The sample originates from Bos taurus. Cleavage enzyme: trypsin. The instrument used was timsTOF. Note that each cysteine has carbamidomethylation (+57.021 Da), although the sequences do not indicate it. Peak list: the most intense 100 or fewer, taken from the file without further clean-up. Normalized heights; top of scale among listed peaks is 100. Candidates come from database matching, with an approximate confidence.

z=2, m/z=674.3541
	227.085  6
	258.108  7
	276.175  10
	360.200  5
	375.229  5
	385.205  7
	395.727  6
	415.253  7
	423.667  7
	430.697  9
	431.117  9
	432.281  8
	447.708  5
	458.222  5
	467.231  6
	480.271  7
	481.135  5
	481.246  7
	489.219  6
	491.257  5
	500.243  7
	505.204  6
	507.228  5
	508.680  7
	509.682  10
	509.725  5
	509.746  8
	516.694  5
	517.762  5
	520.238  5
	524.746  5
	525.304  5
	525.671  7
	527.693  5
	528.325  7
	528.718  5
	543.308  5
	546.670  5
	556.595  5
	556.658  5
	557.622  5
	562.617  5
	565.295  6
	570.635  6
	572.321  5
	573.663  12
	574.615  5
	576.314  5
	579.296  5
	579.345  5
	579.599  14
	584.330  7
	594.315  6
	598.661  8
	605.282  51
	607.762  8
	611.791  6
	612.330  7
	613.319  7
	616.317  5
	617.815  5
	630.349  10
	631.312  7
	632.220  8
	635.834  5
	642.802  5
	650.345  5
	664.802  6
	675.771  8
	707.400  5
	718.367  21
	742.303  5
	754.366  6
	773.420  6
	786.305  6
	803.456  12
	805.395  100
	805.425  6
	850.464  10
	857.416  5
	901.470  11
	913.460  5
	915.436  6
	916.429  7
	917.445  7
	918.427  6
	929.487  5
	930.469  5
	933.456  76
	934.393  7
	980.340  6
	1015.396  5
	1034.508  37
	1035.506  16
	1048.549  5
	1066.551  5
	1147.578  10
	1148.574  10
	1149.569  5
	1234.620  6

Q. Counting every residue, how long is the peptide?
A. The peptide has 12 residues.

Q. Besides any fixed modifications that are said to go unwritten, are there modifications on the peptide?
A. None to report.

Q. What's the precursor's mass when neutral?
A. That works out to 1346.694 Da: (m/z − 1.00728) × 2.

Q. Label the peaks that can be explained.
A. 375.229 y3 +VTR; 605.282 y5 +DD; 718.367 y6 +L; 805.395 y7 +S; 933.456 y8 +Q; 467.231 y8++; 1034.508 y9 +T; 517.762 y9++; 1147.578 y10 +L; 1234.620 y11 +S; 617.815 y11++; 415.253 b4; 543.308 b5 +Q; 630.349 b6 +S; 915.436 y8-H2O; 916.429 y8-NH3; 458.222 y8-H2O++; 565.295 y10-H2O++; 525.304 b5-H2O; 612.330 b6-H2O; 613.319 b6-NH3; 1035.506 y9 isotope; 1148.574 y10 isotope; 1149.569 y10 2nd isotope

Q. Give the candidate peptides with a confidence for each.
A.
1. LSLTQSLDDVTR | 99%